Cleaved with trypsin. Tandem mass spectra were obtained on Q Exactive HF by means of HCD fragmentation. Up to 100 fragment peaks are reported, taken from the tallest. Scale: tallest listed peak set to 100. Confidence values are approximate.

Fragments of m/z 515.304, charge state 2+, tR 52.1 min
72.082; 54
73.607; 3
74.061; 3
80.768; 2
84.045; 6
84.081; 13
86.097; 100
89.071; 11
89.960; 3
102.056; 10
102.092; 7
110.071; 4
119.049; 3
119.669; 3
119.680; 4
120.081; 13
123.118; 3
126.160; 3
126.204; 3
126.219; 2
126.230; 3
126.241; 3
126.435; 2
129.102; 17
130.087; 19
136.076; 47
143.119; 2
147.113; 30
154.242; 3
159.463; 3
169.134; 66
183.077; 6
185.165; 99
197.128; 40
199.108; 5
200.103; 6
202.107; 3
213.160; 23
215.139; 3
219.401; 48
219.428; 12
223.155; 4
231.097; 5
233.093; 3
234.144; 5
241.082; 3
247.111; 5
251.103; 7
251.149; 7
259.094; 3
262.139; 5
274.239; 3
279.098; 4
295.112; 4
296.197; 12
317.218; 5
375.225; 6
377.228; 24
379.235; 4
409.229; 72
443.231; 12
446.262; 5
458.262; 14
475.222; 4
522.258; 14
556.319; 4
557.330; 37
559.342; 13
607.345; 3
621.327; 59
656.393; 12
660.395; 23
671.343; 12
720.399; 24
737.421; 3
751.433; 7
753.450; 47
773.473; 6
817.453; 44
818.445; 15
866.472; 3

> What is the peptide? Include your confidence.
VLPVVM(ox)LDK
Estimated confidence: 99%
Other possibilities: none

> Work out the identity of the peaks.
72.082 imm V
84.081 imm K-NH3
86.097 imm L/I
129.102 y1-H2O
130.087 y1-NH3
147.113 y1
169.134 internal PV-CO
185.165 a2
197.128 internal PV
213.160 b2
247.111 internal VM(ox)
262.139 y2
296.197 internal PVV
375.225 y3
377.228 y7-CH4SO^2+
409.229 y7^2+
443.231 internal PVVM(ox)
458.262 y4-CH4SO
475.222 internal VM(ox)LD
522.258 y4
556.319 internal PVVM(ox)L
557.330 y5-CH4SO
621.327 y5
671.343 internal PVVM(ox)LD
720.399 y6
753.450 y7-CH4SO
817.453 y7
Likely co-fragmented peptide: EELTLEGIK (2+, m/z 516.28): b2 259.094, y3 317.218, y4 446.262, y5 559.342, y6 660.395, y7 773.473